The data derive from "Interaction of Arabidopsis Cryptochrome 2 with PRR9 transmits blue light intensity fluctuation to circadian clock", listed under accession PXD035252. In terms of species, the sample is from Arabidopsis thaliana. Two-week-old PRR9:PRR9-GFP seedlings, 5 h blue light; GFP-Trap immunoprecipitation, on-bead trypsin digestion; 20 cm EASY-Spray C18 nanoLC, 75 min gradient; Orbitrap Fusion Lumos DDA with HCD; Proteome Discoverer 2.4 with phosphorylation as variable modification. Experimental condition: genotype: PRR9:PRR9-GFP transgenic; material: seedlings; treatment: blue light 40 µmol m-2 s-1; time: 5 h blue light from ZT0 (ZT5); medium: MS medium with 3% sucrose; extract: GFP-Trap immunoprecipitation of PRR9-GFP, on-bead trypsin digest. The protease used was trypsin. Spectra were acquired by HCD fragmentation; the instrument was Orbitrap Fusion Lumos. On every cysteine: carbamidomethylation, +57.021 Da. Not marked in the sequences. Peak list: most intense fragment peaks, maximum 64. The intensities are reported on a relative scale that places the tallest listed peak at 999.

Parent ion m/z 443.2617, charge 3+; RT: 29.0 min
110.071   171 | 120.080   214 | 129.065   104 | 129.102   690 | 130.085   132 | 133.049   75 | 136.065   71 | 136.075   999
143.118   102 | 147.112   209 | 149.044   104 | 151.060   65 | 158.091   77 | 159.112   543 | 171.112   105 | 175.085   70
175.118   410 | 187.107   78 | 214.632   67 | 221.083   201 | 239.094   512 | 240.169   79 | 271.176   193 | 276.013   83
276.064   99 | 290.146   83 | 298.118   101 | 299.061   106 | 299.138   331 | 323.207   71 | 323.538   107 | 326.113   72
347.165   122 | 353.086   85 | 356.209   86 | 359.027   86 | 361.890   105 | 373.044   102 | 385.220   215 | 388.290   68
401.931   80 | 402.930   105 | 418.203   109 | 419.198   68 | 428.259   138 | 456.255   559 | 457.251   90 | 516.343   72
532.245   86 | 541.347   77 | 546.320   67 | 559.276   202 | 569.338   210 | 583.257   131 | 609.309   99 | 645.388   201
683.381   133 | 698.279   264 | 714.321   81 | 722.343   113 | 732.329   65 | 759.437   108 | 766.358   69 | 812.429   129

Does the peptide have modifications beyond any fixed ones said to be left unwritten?
No, none.

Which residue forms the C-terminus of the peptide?
Lysine, symbol K.

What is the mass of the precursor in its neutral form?
The neutral mass is 1326.763 Da, from (m/z − 1.00728) × 3.

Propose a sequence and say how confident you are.
LRDALNEQLKK (0.99)

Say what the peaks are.
- 147.112: y1
- 388.290: y3
- 516.343: y4
- 645.388: y5
- 759.437: y6
- 385.220: b3
- 456.255: b4
- 569.338: b5
- 683.381: b6
- 812.429: b7
- 129.102: y1-H2O
- 130.085: y1-NH3
- 428.259: a4
- 541.347: a5

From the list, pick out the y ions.
y1, y3, y4, y5 and y6.

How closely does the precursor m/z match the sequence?
Theoretical m/z = 443.2613, thus error = +1.0 ppm.

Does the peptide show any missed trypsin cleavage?
2 left uncut: after R2 and K10.

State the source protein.
bZIP transcription factor 18 (BZIP18, O22873), residues 224 to 234; it is shared, with other genes numbering 1.